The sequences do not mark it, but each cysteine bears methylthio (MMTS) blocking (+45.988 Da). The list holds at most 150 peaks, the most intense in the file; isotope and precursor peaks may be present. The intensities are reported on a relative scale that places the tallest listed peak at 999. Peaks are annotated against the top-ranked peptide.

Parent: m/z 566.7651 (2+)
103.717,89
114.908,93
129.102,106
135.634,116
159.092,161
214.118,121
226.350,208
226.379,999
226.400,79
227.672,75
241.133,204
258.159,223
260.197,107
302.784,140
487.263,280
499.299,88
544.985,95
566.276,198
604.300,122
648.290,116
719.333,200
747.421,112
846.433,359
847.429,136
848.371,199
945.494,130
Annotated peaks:
499.299,y4
648.290,y5
719.333,y6
848.371,y7
214.118,b3
Best candidate: GGVAEACPNIR
Estimated confidence: firm
Modifications: only the fixed ones | Molecular formula: C45H77N15O15S2 | Error: -0.8 ppm | From protein: Tubulin-specific chaperone E (TBCE, Q15813) | Residues: 146-156 | Measured neutral mass: 1131.516 Da

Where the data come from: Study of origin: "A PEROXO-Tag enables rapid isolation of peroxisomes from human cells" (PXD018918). Origin (species): Homo sapiens. Digestion: trypsin. MS instrument: Q Exactive HF-X.